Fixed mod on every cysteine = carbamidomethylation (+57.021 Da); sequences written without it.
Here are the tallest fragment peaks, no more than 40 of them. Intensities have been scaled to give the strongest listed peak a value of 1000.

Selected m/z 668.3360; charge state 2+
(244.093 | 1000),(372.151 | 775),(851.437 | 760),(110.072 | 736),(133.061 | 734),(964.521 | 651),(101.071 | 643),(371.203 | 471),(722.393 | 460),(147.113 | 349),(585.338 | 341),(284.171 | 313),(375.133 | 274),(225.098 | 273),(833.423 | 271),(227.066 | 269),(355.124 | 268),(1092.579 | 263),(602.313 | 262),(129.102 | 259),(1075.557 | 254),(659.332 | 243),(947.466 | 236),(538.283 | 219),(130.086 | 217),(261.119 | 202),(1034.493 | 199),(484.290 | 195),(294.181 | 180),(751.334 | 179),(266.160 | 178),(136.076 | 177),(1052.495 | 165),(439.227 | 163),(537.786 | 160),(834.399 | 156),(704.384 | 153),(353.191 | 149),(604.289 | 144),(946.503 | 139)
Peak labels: 147.11 = y1; 284.17 = y2; 371.20 = y3; 484.29 = y4; 585.34 = y5; 722.39 = y6; 851.44 = y7; 964.52 = y8; 1092.58 = y9; 244.09 = b2; 372.15 = b3; 751.33 = b6; 1052.50 = b9; 129.10 = y1-H2O; 130.09 = y1-NH3; 266.16 = y2-H2O; 353.19 = y3-H2O; 704.38 = y6-H2O; 833.42 = y7-H2O; 946.50 = y8-H2O; 1075.56 = y9-NH3; 537.79 = y9-H2O++; 538.28 = y9-NH3++; 602.31 = y10-NH3++; 227.07 = b2-NH3; 355.12 = b3-NH3; 947.47 = b8-H2O; 1034.49 = b9-H2O; 659.33 = parent-H2O++; 225.10 = int SH; 439.23 = int HTIS; 101.07 = imm Q; 110.07 = imm H
Hits:
1. DQQIEHTISHK 99%
Mods: none; Elemental formula: C56H90N18O20; Precursor mass error: -0.3 ppm; Intensity explained: 86%; Bonds covered: 9 of 10; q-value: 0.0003; Protein: DNA-directed RNA polymerase subunit omega (rpoZ, A0A0D7XVA9); Position in protein: 35-45; Taxon: Bacillus amyloliquefaciens

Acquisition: The sample is from Bacillus amyloliquefaciens. Culture supernatant proteins precipitated with ammonium sulfate, FASP digestion with trypsin, C18 desalting; nanoLC-MS/MS on C18 (60 min gradient) with Q Exactive, positive mode, data-dependent top10 HCD. Recorded for this sample: strain: Ba168 (CGMCC 6462); material: culture supernatant proteins; medium: inorganic nitrogen medium (glucose, ammonium sulfate); time: 72 h; extract: ammonium sulfate precipitate, tryptic digest. Cleaved with trypsin. Instrument | Q Exactive.